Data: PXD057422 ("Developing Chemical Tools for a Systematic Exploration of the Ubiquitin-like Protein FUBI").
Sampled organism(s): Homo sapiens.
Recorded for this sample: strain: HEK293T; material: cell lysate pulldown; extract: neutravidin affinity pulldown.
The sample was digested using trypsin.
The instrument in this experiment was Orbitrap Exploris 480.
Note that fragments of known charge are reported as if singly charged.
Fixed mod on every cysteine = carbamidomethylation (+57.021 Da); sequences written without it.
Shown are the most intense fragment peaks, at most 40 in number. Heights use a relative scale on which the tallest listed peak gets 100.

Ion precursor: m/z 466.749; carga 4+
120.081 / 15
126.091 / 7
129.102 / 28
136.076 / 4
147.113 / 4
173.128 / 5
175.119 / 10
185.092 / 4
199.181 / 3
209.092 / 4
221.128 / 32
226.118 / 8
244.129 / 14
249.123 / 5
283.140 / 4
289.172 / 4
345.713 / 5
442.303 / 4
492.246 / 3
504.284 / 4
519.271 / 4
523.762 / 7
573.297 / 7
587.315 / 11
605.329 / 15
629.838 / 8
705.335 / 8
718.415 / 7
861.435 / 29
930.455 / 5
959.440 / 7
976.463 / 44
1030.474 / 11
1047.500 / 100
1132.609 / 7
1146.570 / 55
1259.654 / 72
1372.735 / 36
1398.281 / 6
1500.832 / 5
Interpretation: TFDKILVAN(+0.98)RGEIACR
Chance of being right: 0.90
Intensity explained: 80%
Bonds covered: 11 of 15
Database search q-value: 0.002
Protein match: Propionyl-CoA carboxylase alpha chain, mitochondrial (PCCA, P05165)
Residues: 62-77
Taxon: Homo sapiens
Neutral mass: 1862.967 Da
Stretches of unproven order: T1-F2, G11-E12, I13-C15
Assigned peaks:
120.081	immonium F
175.119	y1+
221.128	a2+
244.129	DK internal
249.123	b2+
492.246	b4+
504.284	FDKI internal
519.271	y4+
587.315	b5-H2O+
605.329	b5+
705.335	y6+
718.415	b6+
861.435	y7+
959.440	y8-NH3+
976.463	y8+
1030.474	y9-NH3+
1047.500	y9+
1146.570	y10+
1259.654	y11+
1372.735	y12+
1500.832	y13+